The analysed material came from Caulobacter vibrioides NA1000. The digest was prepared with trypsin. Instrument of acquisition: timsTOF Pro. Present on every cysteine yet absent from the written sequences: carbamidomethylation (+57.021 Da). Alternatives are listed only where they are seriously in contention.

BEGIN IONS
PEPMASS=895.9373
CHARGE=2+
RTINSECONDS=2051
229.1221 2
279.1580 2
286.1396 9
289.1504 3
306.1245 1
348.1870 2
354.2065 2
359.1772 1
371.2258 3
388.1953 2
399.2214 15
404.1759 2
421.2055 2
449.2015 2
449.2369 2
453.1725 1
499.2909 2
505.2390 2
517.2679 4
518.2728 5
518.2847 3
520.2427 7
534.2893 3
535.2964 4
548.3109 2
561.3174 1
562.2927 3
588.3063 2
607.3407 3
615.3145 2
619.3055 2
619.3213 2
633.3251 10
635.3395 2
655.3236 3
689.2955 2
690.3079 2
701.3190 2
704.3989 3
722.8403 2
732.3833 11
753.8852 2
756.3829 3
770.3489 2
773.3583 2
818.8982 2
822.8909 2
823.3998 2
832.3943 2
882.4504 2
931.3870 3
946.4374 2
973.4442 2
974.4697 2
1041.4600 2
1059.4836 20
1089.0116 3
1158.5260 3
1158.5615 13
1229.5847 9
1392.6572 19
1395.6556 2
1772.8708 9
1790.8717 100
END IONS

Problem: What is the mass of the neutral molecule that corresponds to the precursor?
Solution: Mass (neutral) 1789.860 Da, computed as (m/z − 1.00728) × 2.

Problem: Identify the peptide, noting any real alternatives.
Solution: GVEIYAVSTDTHFSHK - 0.99

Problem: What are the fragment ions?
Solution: 286.1396 b_3 | 399.2214 b_4 | 421.2055 YAVS internal | 518.2728 y_4 | 534.2893 a_5 | 562.2927 b_5 | 615.3145 b_6-H2O | 633.3251 b_6 | 655.3236 y_5 | 704.3989 a_7 | 732.3833 b_7 | 756.3829 y_6 | 822.8909 b_15 2+ | 823.3998 b_15 2+ iso1 | 1041.4600 y_9-H2O | 1059.4836 y_9 | 1158.5615 y_10 | 1229.5847 y_11 | 1392.6572 y_12 | 1790.8717 p

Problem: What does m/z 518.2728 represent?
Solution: It is y_4 at m/z 518.2728: the last 4 residues (FSHK), charge 1+.